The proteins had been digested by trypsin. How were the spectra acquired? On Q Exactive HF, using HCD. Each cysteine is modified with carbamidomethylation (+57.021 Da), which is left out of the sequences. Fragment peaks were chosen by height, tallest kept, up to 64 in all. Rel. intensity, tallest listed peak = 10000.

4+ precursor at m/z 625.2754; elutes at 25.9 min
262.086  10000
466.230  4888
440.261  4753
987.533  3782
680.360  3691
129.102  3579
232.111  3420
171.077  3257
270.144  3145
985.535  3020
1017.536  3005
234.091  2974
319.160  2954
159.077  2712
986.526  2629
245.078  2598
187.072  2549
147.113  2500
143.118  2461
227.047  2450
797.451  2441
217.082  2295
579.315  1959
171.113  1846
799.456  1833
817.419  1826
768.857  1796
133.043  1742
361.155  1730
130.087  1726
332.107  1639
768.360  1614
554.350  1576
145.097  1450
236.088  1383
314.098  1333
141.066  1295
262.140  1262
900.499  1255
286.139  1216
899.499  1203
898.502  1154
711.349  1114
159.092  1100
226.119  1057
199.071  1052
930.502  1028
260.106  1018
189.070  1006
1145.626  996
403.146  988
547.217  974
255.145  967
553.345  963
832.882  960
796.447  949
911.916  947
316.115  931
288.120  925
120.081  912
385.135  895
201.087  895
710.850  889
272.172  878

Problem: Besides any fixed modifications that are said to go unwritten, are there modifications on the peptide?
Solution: Yes, report deamidation on N10.

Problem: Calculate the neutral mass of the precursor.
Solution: 2497.072 Da, found by subtracting 1.00728 from the m/z and multiplying the difference by 4.

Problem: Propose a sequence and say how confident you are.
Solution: TCVADESAEN[+0.9840]CDKSLHTLFGDK (secure, 98%)

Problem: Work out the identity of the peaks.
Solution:
m/z 120.081: immonium F
m/z 129.102: y1-H2O
m/z 130.087: y1-NH3
m/z 133.043: immonium C(cam)
m/z 147.113: y1
m/z 234.091: a2
m/z 262.086: b2
m/z 262.140: y2
m/z 286.139: internal VAD
m/z 288.120: internal ESA
m/z 314.098: internal DES-H2O
m/z 316.115: internal ADE
m/z 319.160: y3
m/z 332.107: internal DES
m/z 361.155: b3
m/z 403.146: internal ADES
m/z 466.230: y4
m/z 547.217: b5
m/z 579.315: y5
m/z 680.360: y6
m/z 710.850: y12++
m/z 711.349: y12++ iso1
m/z 768.360: y13++
m/z 768.857: y13++ iso1
m/z 817.419: y7
m/z 832.882: y14++
m/z 911.916: y16++
m/z 930.502: y8
m/z 1017.536: y9
m/z 1145.626: y10

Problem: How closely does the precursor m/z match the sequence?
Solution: The calculated m/z is 625.2757, so the error is -0.5 ppm.

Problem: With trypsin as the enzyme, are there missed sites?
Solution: Yes, 1; the enzyme did not cut after K13.

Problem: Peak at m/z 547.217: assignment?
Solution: Assignment for m/z 547.217: b5, i.e. the first 5 residues (TCVAD), charge 1+.